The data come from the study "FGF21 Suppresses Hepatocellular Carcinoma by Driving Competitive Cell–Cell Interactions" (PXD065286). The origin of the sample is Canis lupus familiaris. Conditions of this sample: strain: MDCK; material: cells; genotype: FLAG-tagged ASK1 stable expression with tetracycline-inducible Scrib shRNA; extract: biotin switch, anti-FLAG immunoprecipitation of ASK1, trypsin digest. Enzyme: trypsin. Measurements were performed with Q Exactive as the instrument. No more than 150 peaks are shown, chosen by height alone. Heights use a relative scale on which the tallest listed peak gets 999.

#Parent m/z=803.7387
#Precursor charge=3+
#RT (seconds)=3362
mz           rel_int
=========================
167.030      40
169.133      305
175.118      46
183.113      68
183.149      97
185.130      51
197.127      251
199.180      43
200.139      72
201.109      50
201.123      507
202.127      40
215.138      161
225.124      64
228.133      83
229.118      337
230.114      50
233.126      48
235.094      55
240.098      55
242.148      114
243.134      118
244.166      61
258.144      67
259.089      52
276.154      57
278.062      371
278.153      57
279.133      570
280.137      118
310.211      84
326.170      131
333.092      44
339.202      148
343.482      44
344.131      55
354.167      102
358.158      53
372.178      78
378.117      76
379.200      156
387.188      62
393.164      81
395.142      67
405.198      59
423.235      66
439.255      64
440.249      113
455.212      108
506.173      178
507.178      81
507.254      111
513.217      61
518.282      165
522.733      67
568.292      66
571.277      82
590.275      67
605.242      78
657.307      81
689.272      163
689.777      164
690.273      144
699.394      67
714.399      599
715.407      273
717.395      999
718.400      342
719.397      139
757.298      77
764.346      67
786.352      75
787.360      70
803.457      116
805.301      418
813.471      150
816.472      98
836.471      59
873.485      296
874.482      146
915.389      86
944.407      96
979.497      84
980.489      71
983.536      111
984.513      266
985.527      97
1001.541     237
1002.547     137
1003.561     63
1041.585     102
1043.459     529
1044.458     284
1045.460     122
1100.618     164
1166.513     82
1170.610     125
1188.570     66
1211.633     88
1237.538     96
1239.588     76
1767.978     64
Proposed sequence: VWAHYEEQPVEEVVPVLEEK [0.99]
Formula: C111H165N25O35 | Theoretical neutral mass: 2408.1900 Da | Precursor mass error: +1.8 ppm | Bond coverage: 11 of 19 | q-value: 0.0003 | Stretches of unproven order: V1-Y5, P9-V10, E12-V13, P15-V16, E19-K20
Explained peaks: 258.144 y2-H2O+, 276.154 y2+, 387.188 y3-H2O+, 405.198 y3+, 513.217 b8-H2O++, 518.282 y4+, 657.307 b5+, 714.399 y6+, 715.407 y6+ 13C, 786.352 b6+, 787.360 b6+ 13C, 813.471 y7+, 915.389 b7+, 1041.585 y9+, 1043.459 b8+, 1044.458 b8+ 13C, 1045.460 b8+ 13C2, 1170.610 y10+, 1239.588 b10+